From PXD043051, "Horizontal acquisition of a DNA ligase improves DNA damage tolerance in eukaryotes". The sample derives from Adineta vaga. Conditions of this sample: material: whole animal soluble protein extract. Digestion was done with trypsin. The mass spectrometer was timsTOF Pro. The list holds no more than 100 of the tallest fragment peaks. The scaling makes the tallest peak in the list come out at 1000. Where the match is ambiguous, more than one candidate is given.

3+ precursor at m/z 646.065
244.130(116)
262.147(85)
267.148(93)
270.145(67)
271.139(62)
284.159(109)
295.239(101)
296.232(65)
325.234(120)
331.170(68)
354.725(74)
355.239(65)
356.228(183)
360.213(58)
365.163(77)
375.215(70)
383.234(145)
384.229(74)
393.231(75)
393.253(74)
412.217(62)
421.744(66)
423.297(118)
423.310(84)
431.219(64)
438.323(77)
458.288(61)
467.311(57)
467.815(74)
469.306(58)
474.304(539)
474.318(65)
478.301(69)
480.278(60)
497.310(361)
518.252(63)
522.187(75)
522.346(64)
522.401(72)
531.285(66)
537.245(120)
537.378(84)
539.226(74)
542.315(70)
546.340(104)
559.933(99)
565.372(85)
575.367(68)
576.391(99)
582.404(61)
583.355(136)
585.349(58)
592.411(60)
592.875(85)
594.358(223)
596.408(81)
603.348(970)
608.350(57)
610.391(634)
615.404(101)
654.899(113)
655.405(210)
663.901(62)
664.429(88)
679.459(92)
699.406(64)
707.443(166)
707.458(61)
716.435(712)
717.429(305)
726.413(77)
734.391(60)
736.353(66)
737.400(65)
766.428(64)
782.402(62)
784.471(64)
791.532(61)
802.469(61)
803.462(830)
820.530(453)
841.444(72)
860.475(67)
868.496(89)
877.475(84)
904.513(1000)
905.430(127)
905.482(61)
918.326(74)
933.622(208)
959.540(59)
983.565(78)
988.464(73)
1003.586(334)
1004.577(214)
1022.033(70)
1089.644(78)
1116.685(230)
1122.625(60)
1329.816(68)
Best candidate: LLAAQIPLLVTSLEVLSR 99%
Monoisotopic mass: 1935.1768 Da; Explained intensity: 51%; Bonds covered: 12 of 17; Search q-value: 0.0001; Precursor neutral mass: 1935.173 Da; Residues whose order the peaks leave open: L1-A4, V15-L16, S17-R18
Matched peaks: 262.147 (y2); 474.304 (y4); 603.348 (y5); 716.435 (y6); 803.462 (y7); 904.513 (y8); 1003.586 (y9); 663.901 (y12(2+)); 784.471 (y14(2+)); 497.310 (b5); 610.391 (b6); 707.443 (b7); 820.530 (b8); 933.622 (b9); 699.406 (y6-NH3); 393.231 (y7-H2O(2+)); 654.899 (y12-H2O(2+)); 480.278 (b5-NH3); 1116.685 (b11-NH3); 271.139 (AAQ internal); 423.297 (PLLV internal)